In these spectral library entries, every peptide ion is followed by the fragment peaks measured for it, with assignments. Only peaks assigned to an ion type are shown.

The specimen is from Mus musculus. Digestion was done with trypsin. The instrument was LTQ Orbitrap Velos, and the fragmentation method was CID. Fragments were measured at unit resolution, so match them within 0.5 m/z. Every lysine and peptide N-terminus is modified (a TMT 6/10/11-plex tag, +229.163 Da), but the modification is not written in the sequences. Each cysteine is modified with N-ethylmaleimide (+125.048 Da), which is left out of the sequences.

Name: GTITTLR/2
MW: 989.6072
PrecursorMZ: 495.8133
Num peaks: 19
158.1 84 y1-NH3
175.1 378 y1
271.2 125 y2-NH3
287.2 56 b1
288.3 59 y2
388.2 142 b2
389.3 54 y3
486.8 884 parent-H2O(2+)
501.3 165 b3
584.3 153 b4-H2O
602.4 375 b4
675.4 63 a5
685.4 436 b5-H2O
703.4 999 b5
704.4 135 y6
788.5 119 a6
798.5 256 b6-H2O
816.5 624 b6
817.5 54 b6+i
Match confidence: firm, 99%

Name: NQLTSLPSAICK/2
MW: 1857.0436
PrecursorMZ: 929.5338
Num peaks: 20
472.3 167 b2
557.3 63 a3
585.4 161 b3
686.4 100 b4
755.5 76 b5-H2O
773.5 183 b5
868.5 351 b6-H2O
886.5 392 b6
887.5 98 b6+i
920.8 163 parent-H2O(2+)
972.5 999 y6
973.5 182 y6+i
1085.6 83 y7
1141.6 54 b9
1172.5 175 y8
1173.6 55 y8+i
1254.7 86 b10
1273.7 307 y9
1386.7 58 y10
1514.9 62 y11
Match confidence: firm, 99%

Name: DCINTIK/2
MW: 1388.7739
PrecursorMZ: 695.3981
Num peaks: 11
345.2 367 b1
376.3 782 y1
489.3 319 y2
573.3 377 b2
590.5 241 y3
658.3 303 a3
686.5 999 parent-H2O(2+)
704.5 274 y4
901.4 564 b5
1014.5 466 b6
1045.5 552 y6
Match confidence: firm, 98%

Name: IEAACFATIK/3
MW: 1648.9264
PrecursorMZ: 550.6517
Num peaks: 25
376.3 608 y1
377.2 66 y1+i
395.8 61 y5-H2O(2+)
421.7 24 b5(2+)
489.3 161 y2
490.3 21 y2+i
495.3 101 b6(2+)
509.8 31 y6-H2O(2+)
530.8 252 b7(2+)
544.7 732 parent-H2O(3+)
572.3 117 b8-H2O(2+)
581.4 321 b8(2+)
590.4 150 y3
591.4 19 y3+i
629.0 999 b9-H2O(2+)
638.0 587 b9(2+)
643.4 53 y4-H2O
644.4 17 y4-H2O+i
661.4 30 y4
790.5 23 y5-H2O
842.3 100 b5
843.4 23 b5+i
989.4 56 b6
990.5 14 b6+i
1060.5 33 b7
Match confidence: firm, 99%